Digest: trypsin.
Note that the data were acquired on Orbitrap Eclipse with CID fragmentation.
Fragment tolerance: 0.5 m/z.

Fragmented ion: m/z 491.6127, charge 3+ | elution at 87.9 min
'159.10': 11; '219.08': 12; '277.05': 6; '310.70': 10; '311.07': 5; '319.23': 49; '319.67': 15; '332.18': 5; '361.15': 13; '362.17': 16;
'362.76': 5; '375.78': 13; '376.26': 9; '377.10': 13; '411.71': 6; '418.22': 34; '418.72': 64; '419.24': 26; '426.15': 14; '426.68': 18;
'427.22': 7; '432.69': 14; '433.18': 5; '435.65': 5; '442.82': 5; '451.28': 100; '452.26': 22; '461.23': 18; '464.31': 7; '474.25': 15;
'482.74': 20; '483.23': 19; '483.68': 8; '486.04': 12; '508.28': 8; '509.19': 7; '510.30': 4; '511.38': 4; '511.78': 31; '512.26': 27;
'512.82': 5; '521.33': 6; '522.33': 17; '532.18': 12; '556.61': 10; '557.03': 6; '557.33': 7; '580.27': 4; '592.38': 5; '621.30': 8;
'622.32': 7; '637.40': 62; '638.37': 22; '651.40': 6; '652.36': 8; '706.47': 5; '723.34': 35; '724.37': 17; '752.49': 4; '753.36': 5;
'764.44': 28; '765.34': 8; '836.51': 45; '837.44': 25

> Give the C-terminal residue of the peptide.
Lysine (K).

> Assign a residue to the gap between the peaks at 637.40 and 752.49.
Subtraction gives 115.09, which matches the residue mass of aspartate (D) (115.03).

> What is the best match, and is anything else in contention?
(+304.21)-AFTPDDAK(+304.21)
Confidence: very strong

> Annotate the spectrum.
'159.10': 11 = unassigned; '219.08': 12 = unassigned; '277.05': 6 = unassigned; '310.70': 10 = unassigned; '311.07': 5 = unassigned; '319.23': 49 = y3^2; '319.67': 15 = unassigned; '332.18': 5 = unassigned; '361.15': 13 = b4^2; '362.17': 16 = unassigned;
'362.76': 5 = unassigned; '375.78': 13 = unassigned; '376.26': 9 = b1; '377.10': 13 = y4^2; '411.71': 6 = unassigned; '418.22': 34 = unassigned; '418.72': 64 = b5^2; '419.24': 26 = unassigned; '426.15': 14 = unassigned; '426.68': 18 = unassigned;
'427.22': 7 = unassigned; '432.69': 14 = unassigned; '433.18': 5 = unassigned; '435.65': 5 = unassigned; '442.82': 5 = unassigned; '451.28': 100 = y1; '452.26': 22 = y1 13C; '461.23': 18 = unassigned; '464.31': 7 = unassigned; '474.25': 15 = unassigned;
'482.74': 20 = unassigned; '483.23': 19 = unassigned; '483.68': 8 = unassigned; '486.04': 12 = unassigned; '508.28': 8 = unassigned; '509.19': 7 = unassigned; '510.30': 4 = unassigned; '511.38': 4 = unassigned; '511.78': 31 = b7^2; '512.26': 27 = unassigned;
'512.82': 5 = unassigned; '521.33': 6 = unassigned; '522.33': 17 = y2; '532.18': 12 = unassigned; '556.61': 10 = unassigned; '557.03': 6 = unassigned; '557.33': 7 = unassigned; '580.27': 4 = unassigned; '592.38': 5 = unassigned; '621.30': 8 = unassigned;
'622.32': 7 = unassigned; '637.40': 62 = y3; '638.37': 22 = y3 13C; '651.40': 6 = unassigned; '652.36': 8 = unassigned; '706.47': 5 = unassigned; '723.34': 35 = unassigned; '724.37': 17 = unassigned; '752.49': 4 = y4; '753.36': 5 = unassigned;
'764.44': 28 = unassigned; '765.34': 8 = unassigned; '836.51': 45 = b5; '837.44': 25 = b5 13C

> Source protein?
DUF853 family protein (J4032_35680, A0ABY3WTV4), residues 393 to 400.